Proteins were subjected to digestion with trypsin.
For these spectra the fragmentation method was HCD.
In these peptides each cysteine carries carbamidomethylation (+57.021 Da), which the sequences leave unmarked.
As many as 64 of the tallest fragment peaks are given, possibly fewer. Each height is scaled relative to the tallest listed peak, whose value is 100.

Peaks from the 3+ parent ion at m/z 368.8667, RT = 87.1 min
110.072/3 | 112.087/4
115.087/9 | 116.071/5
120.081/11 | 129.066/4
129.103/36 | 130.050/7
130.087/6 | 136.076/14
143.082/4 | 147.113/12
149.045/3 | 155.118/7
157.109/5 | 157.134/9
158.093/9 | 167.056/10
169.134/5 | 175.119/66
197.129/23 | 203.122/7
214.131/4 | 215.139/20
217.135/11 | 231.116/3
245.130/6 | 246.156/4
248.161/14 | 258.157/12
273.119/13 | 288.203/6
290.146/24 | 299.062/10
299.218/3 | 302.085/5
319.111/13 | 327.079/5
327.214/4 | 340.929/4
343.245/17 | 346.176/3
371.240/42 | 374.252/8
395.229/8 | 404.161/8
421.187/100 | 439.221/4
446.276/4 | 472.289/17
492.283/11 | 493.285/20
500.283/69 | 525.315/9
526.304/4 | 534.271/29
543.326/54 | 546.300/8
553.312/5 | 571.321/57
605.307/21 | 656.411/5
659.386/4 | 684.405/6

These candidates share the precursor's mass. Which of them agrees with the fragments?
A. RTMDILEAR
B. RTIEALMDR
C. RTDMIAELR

Option: B; peptide: RTIEALMDR.

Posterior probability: 99%
What each peak is:
112.087	imm. R-17
157.109	y1-18
158.093	y1-17
175.119	y1
197.129	TI-18 internal
215.139	TI internal
217.135	LM-28 internal
245.130	LM internal
258.157	b2
273.119	y2-17
290.146	y2
343.245	a3
371.240	b3
404.161	y3-17
421.187	y3
472.289	a4
500.283	b4
534.271	y4
543.326	a5
553.312	b5-18
571.321	b5
605.307	y5
656.411	a6
684.405	b6